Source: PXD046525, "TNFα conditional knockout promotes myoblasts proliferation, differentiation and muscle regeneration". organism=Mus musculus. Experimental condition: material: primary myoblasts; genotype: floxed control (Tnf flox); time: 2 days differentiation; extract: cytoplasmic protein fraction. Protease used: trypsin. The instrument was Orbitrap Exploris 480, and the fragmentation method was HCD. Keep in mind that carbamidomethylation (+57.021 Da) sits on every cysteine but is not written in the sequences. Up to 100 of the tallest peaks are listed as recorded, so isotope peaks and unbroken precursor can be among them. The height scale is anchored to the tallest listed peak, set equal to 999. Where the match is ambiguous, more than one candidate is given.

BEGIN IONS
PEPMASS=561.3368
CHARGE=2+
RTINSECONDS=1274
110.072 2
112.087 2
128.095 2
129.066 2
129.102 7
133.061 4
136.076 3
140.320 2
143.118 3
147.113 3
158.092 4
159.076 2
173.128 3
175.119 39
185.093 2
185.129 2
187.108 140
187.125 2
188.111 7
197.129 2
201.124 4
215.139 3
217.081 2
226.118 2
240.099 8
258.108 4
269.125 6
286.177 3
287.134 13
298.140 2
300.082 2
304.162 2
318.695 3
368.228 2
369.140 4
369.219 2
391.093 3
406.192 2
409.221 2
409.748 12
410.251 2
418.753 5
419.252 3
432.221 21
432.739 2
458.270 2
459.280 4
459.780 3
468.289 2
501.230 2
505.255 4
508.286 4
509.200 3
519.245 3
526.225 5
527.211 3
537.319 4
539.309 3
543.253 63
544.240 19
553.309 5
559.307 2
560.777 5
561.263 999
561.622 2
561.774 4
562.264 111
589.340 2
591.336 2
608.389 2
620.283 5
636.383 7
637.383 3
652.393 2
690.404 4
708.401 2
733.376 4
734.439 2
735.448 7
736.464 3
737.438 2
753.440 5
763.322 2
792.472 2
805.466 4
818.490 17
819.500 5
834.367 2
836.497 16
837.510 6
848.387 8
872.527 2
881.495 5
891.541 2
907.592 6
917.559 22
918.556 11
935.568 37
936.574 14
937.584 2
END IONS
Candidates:
  KVTHAVVTVPA (very likely, 95%)
Formula: C51H88N14O14
Share of listed intensity explained: 19%
Bond coverage: 5 of 10
Taxon: Mus musculus
Precursor neutral mass: 1120.659 Da
Fragment assignments: 110.072 immonium H, 173.128 VT-CO internal, 187.108 y2, 188.111 y2 isotope, 197.129 VP internal, 201.124 VT internal, 286.177 y3, 318.695 b6++, 368.228 b7++, 369.219 y4-H2O, 409.221 VTHA internal, 409.748 b8-H2O++, 410.251 b8-H2O++ isotope, 418.753 b8++, 419.252 b8++ isotope, 459.280 b9-H2O++, 459.780 b9-H2O++ isotope, 468.289 b9++, 537.319 b5, 608.389 a6, 636.383 b6, 637.383 b6 isotope, 735.448 b7, 818.490 b8-H2O, 819.500 b8-H2O isotope, 836.497 b8, 917.559 b9-H2O, 918.556 b9-H2O isotope, 935.568 b9, 936.574 b9 isotope, 937.584 b9 2nd isotope